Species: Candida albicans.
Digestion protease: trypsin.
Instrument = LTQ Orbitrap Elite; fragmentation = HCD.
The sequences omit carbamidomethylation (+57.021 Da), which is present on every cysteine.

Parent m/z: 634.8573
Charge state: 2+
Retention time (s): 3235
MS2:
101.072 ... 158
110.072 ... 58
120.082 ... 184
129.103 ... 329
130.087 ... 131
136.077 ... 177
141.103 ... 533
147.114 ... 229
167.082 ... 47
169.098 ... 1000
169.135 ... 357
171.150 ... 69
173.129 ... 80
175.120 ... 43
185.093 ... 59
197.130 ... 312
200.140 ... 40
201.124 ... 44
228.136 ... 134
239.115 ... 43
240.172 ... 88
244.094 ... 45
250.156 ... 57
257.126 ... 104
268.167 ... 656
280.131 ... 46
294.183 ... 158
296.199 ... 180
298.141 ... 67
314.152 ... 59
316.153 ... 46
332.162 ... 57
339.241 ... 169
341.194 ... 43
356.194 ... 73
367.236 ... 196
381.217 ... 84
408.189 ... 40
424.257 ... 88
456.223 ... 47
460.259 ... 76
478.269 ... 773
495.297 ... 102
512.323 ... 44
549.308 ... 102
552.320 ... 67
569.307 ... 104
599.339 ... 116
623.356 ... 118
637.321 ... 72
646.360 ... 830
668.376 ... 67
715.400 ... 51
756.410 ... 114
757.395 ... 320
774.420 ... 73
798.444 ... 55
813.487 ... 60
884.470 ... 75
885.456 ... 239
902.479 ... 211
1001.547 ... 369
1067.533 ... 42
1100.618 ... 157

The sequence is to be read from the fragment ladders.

Precursor m/z = 634.8573, charge = 2+, neutral mass = 1267.700 Da.

Reading from the C-terminal end, the y series starts at water plus a proton (19.018):
y1 147.114: +128.096 = K
y2 294.183: +147.069 = F
y3 381.217: +87.034 = S
y4 478.269: +97.052 = P
y5 549.308: +71.039 = A
y6 646.360: +97.052 = P
y7 774.420: +128.060 = Q
y8 902.479: +128.059 = Q
y9 1001.547: +99.068 = V
y10 1100.618: +99.071 = V
Spacing between the final y ion and MH+: 168.09 = a mass that would fit A + P

b series | from N-terminus | start H+ (1.007):
b2 169.098: +168.091 = a mass that would fit A + P
b3 268.167: +99.069 = V
b4 367.236: +99.069 = V
b5 495.297: +128.061 = Q
b6 623.356: +128.059 = Q

What the steps support is [168.091 Da]VVQQPAPSFK; they leave the rest open.

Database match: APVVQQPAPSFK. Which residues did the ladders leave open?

AP accounts for the 168.091 gap (calc. 168.090).
Its calculated mass is 1267.692 Da, and the precursor gives 1267.700.

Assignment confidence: 99%
Annotation: imm(Q) 101.072; imm(F) 120.082; y1-H2O 129.103; y1-NH3 130.087; a2 141.103; y1 147.114; PS-H2O internal 167.082; b2 169.098; PV-CO internal 169.135; PS internal 185.093; PV internal 197.130; VQ-CO internal 200.140; VQ internal 228.136; a3 240.172; b3-H2O 250.156; QQ internal 257.126; b3 268.167; y2 294.183; PVV internal 296.199; PSF-H2O internal 314.152; PSF internal 332.162; a4 339.241; VQQ internal 356.194; b4 367.236; y3 381.217; PVVQ internal 424.257; y4-H2O 460.259; y4 478.269; b5 495.297; y5 549.308; PVVQQ internal 552.320; y11²⁺ 599.339; b6 623.356; y6 646.360; y7-H2O 756.410; y7-NH3 757.395; y7 774.420; y8-H2O 884.470; y8-NH3 885.456; y8 902.479; y9 1001.547; y10 1100.618
Probable co-eluting peptide: YKGEVTASGDDLVIDGHK [z=3] - y3 341.194; y4 456.223; y5 569.307; y6 668.376